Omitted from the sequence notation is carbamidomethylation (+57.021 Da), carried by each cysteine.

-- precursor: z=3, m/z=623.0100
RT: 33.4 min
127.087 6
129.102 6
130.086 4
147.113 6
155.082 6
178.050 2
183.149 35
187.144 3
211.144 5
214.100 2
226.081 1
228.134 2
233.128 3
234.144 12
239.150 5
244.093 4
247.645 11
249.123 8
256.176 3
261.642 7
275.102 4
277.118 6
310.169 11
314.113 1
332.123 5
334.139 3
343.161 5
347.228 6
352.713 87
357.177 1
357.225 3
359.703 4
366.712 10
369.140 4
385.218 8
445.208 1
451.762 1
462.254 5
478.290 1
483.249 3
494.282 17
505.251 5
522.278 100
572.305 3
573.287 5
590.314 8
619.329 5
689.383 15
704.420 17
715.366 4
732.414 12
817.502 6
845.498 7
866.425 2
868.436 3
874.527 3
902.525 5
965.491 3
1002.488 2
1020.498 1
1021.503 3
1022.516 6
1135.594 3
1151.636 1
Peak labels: 129.102 -> y1-H2O, 130.086 -> y1-NH3, 147.113 -> y1, 183.149 -> internal-PI-CO, 211.144 -> internal-PI, 228.134 -> internal-VQ, 234.144 -> y2, 239.150 -> b2-NH3, 244.093 -> internal-QD, 249.123 -> internal-P(+15.99)Y-CO, 256.176 -> b2, 261.642 -> b4 2+, 277.118 -> internal-P(+15.99)Y, 310.169 -> b5 2+, 334.139 -> internal-GP(+15.99)Y, 343.161 -> internal-VQD, 347.228 -> y3, 357.177 -> internal-QDL, 357.225 -> a3, 366.712 -> b6 2+, 385.218 -> b3, 451.762 -> b8 2+, 462.254 -> y4, 483.249 -> y8 2+, 494.282 -> a4, 505.251 -> b4-NH3, 522.278 -> b4, 572.305 -> y5-H2O, 573.287 -> y5-NH3, 590.314 -> y5, 619.329 -> b5, 689.383 -> y6, 704.420 -> a6, 732.414 -> b6, 817.502 -> a7, 845.498 -> b7, 874.527 -> a8, 902.525 -> b8, 965.491 -> y8, 1022.516 -> y9, 1135.594 -> y10
Peptide: VREHPILGP(+15.99)YVQDLSK - fair
Precursor neutral mass: 1866.008 Da

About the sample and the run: This one is from Homo sapiens. The sample: material: purified recombinant KIF1C-GFP with PTPN21 FERM domain; treatment: PTPN21 FERM domain; salt: 150 mM NaCl. Protease for the digest: trypsin. MS/MS acquired on Orbitrap Fusion.